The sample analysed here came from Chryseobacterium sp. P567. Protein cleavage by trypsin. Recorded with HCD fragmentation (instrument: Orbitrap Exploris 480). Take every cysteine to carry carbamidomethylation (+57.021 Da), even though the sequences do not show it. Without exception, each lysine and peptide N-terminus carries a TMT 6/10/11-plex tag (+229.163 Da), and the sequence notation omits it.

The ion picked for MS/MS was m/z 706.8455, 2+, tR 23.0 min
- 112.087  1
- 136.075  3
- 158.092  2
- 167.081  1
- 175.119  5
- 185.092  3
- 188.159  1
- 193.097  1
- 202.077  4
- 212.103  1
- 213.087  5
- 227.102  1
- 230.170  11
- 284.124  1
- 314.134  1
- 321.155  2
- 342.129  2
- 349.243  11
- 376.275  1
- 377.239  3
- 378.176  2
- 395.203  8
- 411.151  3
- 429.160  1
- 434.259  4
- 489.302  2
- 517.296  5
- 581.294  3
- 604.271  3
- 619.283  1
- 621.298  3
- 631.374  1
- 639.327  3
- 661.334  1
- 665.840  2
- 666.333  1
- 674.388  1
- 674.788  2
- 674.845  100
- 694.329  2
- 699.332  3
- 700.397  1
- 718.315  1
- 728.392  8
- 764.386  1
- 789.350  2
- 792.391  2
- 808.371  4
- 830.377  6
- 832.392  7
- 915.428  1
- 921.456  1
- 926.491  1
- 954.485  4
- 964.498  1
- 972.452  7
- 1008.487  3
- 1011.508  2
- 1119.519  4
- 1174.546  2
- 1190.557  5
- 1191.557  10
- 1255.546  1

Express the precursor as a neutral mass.
Taking the proton mass 1.00728 off the m/z and then multiplying by 2 gives 1411.676 Da.

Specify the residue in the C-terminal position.
R (arginine).

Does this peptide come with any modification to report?
Yes. What should be reported: oxidation on M3.

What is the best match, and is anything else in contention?
FGM(ox)PNPEGYR (high)

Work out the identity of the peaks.
175.12 y1 | 395.20 y3 | 621.30 y5 | 832.39 y7 | 377.24 b1 | 434.26 b2 | 581.29 b3 | 792.39 b5 | 158.09 y1-NH3 | 321.16 y2-NH3 | 378.18 y3-NH3 | 604.27 y5-NH3 | 718.32 y6-NH3 | 915.43 y8-CH4SO | 972.45 y9-CH4SO | 517.30 b3-CH4SO | 728.39 b5-CH4SO | 954.49 b7-CH4SO | 1011.51 b8-CH4SO | 349.24 a1 | 674.85 parent-CH4SO^2 | 284.12 int PEG | 112.09 immonium R-NH3 | 136.08 immonium Y | 230.17 whole tag

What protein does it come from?
Acetyl-coenzyme A carboxylase carboxyl transferase subunit alpha (accA, A0A411DHZ3, Chryseobacterium indologenes), residues 129 to 138; the same sequence is also encoded elsewhere (other genes: 1).

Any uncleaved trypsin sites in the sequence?
Count: 0.